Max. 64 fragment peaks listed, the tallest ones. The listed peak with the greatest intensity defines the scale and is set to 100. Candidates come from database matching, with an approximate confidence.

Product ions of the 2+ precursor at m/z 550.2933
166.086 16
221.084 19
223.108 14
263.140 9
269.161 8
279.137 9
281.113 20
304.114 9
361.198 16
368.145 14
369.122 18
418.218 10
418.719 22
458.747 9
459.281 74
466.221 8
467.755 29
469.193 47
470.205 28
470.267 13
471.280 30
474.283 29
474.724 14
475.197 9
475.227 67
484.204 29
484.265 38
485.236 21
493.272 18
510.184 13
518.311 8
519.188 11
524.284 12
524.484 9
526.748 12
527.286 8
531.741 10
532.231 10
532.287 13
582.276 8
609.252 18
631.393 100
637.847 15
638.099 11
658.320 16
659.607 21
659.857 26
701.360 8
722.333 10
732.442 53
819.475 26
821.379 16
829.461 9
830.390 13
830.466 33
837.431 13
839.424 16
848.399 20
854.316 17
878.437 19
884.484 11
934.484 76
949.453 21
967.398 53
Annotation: {"166.086": "y1 +F", "281.113": "y2 +D", "368.145": "y3 +S", "469.193": "y4 +T", "582.276": "y5 +I", "830.390": "y7 +TF", "518.311": "b4", "631.393": "b5 +I", "732.442": "b6 +T", "819.475": "b7 +S", "467.755": "b8(2+) +D", "485.236": "y8-NH3(2+)", "458.747": "b8-H2O(2+)", "304.114": "internal TSD"}
Candidates, best first:
1. IRTFITSDF (firm)
Chemical formula: C51H78N12O15
From protein: GMP synthase [glutamine-hydrolyzing] (GMPS, P49915)
Position in protein: 637-645
Species: Homo sapiens
Observed mass: 1098.572 Da
Residues whose order the peaks leave open: I1-R2, T3-F4
Probably mixed in: SYM[Oxidation]GHFDLL (2+), giving y6 701.360, y7 848.399, b7 854.316, b8 967.398

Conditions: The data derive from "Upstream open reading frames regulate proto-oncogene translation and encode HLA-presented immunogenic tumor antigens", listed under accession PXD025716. Sample from Homo sapiens. Sample conditions: material: CD34-enriched hematopoietic progenitor cells from mobilized blood; clinical group: benign (no hematological malignancy); extract: HLA class I peptides (W6/32 immunoaffinity); method: nano-LC-MS/MS, Orbitrap Fusion Lumos, CID, positive. The peptides were not produced by a protease digestion step. The spectra were recorded with CID fragmentation.